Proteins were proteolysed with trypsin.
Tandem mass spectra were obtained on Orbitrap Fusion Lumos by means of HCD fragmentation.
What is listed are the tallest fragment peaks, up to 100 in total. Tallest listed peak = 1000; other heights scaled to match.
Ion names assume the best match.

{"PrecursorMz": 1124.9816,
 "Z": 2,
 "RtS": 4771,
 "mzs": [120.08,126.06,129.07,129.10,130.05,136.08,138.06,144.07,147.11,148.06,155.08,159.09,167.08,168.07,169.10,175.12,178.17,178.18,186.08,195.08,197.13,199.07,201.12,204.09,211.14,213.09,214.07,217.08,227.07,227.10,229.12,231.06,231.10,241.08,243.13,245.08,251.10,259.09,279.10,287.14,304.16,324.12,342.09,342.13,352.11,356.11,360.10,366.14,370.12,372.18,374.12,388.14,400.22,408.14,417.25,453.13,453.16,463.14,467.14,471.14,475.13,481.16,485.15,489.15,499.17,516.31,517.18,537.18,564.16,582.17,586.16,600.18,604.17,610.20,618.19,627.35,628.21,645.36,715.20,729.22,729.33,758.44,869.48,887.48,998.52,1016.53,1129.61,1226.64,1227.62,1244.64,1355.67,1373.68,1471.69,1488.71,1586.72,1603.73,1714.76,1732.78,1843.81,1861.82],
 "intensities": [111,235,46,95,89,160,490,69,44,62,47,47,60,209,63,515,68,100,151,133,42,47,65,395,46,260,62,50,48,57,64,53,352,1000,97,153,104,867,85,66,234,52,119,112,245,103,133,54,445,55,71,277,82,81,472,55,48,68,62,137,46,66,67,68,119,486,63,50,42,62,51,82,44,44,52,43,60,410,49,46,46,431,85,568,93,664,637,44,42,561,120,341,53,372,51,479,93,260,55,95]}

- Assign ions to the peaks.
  {"y1": 175.12, "DL-28 internal": 201.12, "ED-28 internal": 217.08, "ED-18 internal": 227.07, "DL internal": 229.12, "DD internal": 231.06, "a2": 231.10, "b2-18": 241.08, "LE internal": 243.13, "ED internal": 245.08, "b2": 259.09, "y2-17": 287.14, "y2": 304.16, "EDD-18 internal": 342.09, "EED-18 internal": 356.11, "EDD internal": 360.10, "b3-18": 370.12, "LEE internal": 372.18, "EED internal": 374.12, "b3": 388.14, "y3-17": 400.22, "y3": 417.25, "DDED internal": 475.13, "EEDD internal": 489.15, "b4-18": 499.17, "y4": 516.31, "b4": 517.18, "y5-18": 627.35, "b5-18": 628.21, "y5": 645.36, "y6": 758.44, "y7-18": 869.48, "y7": 887.48, "y8-18": 998.52, "y8": 1016.53, "y9": 1129.61, "y10-17": 1227.62, "y10": 1244.64, "y11-18": 1355.67, "y11": 1373.68, "y12-17": 1471.69, "y12": 1488.71, "y13-17": 1586.72, "y13": 1603.73, "y14-18": 1714.76, "y14": 1732.78, "y15-18": 1843.81, "y15": 1861.82}

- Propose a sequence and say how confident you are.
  {"EEEEEDDEDLEELEVLER": 0.99}